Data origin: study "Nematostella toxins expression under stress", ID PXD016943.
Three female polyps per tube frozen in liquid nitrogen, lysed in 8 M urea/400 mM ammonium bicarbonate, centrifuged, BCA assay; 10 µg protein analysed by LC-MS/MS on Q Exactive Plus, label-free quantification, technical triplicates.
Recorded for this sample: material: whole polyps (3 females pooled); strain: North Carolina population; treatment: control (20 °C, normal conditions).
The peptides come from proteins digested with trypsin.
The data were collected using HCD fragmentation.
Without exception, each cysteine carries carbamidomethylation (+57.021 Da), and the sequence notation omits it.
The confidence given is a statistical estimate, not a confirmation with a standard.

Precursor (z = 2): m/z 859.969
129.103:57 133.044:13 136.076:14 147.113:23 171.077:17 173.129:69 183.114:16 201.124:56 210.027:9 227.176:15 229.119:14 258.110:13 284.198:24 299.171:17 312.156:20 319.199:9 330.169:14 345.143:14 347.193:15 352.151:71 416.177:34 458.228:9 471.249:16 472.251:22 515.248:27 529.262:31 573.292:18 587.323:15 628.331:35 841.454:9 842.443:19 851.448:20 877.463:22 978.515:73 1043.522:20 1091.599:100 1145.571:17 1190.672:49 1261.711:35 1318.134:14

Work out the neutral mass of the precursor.
The m/z less the proton mass (1.00728), all multiplied by 2, is 1717.923 Da.

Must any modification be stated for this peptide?
The answer is no.

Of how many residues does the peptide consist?
16 residues in total.

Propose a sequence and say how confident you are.
ISEQAVITSDIKDATK (confidence 99%)

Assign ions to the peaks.
y1-H2O at 129.103 | y1 at 147.113 | a2 at 173.129 | b2-H2O at 183.114 | b2 at 201.124 | int DI at 229.119 | int EQ at 258.110 | int AVI at 284.198 | int QAV at 299.171 | b3-H2O at 312.156 | y3 at 319.199 | b3 at 330.169 | int SEQ at 345.143 | int SEQA at 416.177 | b4 at 458.228 | b5 at 529.262 | y11-NH3^2+ at 587.323 | b6 at 628.331 | precursor-NH3^2+ at 851.448 | y8 at 877.463 | y9 at 978.515 | y10 at 1091.599 | y11 at 1190.672 | y12 at 1261.711

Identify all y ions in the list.
y1, y3, y8, y9, y10, y11 and y12.

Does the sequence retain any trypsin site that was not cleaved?
Missed after K12; count 1.

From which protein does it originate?
Uncharacterized protein (NEMVEDRAFT_v1g236748, A7RYG0), residues 295 to 310.

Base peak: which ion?
The peak at m/z 1091.599 is y10: the last 10 residues (ITSDIKDATK), charge 1+.